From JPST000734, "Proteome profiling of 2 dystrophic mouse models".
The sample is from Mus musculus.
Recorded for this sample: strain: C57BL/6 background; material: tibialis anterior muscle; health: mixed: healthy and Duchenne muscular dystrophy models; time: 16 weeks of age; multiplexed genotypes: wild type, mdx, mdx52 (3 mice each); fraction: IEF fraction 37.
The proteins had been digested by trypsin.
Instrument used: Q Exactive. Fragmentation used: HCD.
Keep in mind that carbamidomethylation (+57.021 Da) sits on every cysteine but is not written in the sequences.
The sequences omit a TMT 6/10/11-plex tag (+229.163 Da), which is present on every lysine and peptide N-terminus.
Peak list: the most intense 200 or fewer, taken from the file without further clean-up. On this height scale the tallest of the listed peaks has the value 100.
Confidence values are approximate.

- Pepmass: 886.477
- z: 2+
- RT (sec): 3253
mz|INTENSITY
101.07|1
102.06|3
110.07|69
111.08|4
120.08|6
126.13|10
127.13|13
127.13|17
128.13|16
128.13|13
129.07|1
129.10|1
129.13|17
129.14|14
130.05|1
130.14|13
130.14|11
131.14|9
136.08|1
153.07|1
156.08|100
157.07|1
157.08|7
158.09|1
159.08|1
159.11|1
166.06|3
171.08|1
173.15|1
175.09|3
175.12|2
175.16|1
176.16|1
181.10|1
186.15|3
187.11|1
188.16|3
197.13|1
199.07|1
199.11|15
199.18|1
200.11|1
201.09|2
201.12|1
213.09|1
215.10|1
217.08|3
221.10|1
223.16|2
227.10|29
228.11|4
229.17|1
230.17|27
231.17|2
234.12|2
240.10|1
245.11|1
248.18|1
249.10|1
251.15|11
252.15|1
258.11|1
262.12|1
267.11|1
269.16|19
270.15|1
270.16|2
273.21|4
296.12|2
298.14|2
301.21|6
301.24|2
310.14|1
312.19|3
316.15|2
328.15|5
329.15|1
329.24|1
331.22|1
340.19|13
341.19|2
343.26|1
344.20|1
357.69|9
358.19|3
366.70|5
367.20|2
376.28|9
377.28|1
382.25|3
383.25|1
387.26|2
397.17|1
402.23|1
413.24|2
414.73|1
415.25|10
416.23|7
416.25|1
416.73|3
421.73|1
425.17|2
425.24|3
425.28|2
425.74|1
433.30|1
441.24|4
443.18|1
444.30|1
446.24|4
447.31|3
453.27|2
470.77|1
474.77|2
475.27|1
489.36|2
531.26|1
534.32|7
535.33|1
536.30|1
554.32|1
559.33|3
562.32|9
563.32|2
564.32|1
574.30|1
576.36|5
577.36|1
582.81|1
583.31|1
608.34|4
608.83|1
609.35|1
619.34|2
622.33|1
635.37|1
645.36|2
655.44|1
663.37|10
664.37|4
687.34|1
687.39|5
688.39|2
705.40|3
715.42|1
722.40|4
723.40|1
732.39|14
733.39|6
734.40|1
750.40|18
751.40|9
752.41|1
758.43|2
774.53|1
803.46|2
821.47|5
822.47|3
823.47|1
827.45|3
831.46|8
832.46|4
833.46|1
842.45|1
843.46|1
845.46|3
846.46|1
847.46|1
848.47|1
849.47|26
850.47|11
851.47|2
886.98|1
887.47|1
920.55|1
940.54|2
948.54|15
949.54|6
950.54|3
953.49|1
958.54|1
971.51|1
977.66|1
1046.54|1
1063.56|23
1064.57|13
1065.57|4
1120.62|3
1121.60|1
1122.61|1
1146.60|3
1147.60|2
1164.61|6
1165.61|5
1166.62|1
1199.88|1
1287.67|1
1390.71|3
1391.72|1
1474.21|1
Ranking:
1. ANFTSVVDTPEIIH - 99%
Chemical formula: C77[13C]4H127N18[15N]O25
Calculated monoisotopic mass: 1770.9355 Da
Bond coverage: 12 of 13
Peptide ends: one end was not made by the enzyme
Peak annotations: 102.06 imm. E, 110.07 imm. H, 111.08 imm. H+i, 120.08 imm. F, 126.13 tag reporter, 127.13 tag reporter, 127.13 tag reporter, 128.13 tag reporter, 128.13 tag reporter, 129.13 tag reporter, 129.14 tag reporter, 130.14 tag reporter, 130.14 tag reporter, 131.14 tag reporter, 156.08 y(1), 157.08 y(1)+i, 159.11 SV-CO internal, 181.10 TP-H2O internal, 187.11 SV internal, 199.07 DT-H2O internal, 199.11 TP internal, 200.11 TP internal+i, 215.10 VD internal, 217.08 DT internal, 227.10 PE internal, 228.11 PE internal+i, 230.17 intact tag, 231.17 intact tag+i, 234.12 NF-CO internal, 251.15 y(2)-H2O, 252.15 y(2)-H2O+i, 262.12 NF internal, 269.16 y(2), 270.16 y(2)+i, 273.21 a(1), 298.14 VDT-H2O internal, 301.21 b(1), 310.14 TPE-H2O internal, 316.15 VDT internal, 328.15 TPE internal, 329.15 TPE internal+i, 340.19 PEI internal, 341.19 PEI internal+i, 382.25 y(3), 383.25 y(3)+i, 387.26 a(2), 415.25 b(2), 416.25 b(2)+i, 441.24 TPEI internal, 443.18 DTPE internal, 453.27 PEII internal, 534.32 a(3), 535.33 a(3)+i, 562.32 b(3), 563.32 b(3)+i, 564.32 b(3)+2i, 608.34 y(5), 609.35 y(5)+i, 635.37 a(4), 645.36 b(4)-H2O, 663.37 b(4), 664.37 b(4)+i, 722.40 a(5), 723.40 a(5)+i, 732.39 b(5)-H2O, 733.39 b(5)-H2O+i, 734.40 b(5)-H2O+2i, 750.40 b(5), 751.40 b(5)+i, 752.41 b(5)+2i, 821.47 a(6), 822.47 a(6)+i, 831.46 b(6)-H2O, 832.46 b(6)-H2O+i, 833.46 b(6)-H2O+2i, 849.47 b(6), 850.47 b(6)+i, 851.47 b(6)+2i, 948.54 b(7), 949.54 b(7)+i, 950.54 b(7)+2i, 1046.54 b(8)-NH3, 1063.56 b(8), 1064.57 b(8)+i, 1065.57 b(8)+2i, 1146.60 b(9)-H2O, 1147.60 b(9)-H2O+i, 1164.61 b(9), 1165.61 b(9)+i, 1166.62 b(9)+2i, 1390.71 b(11), 1391.72 b(11)+i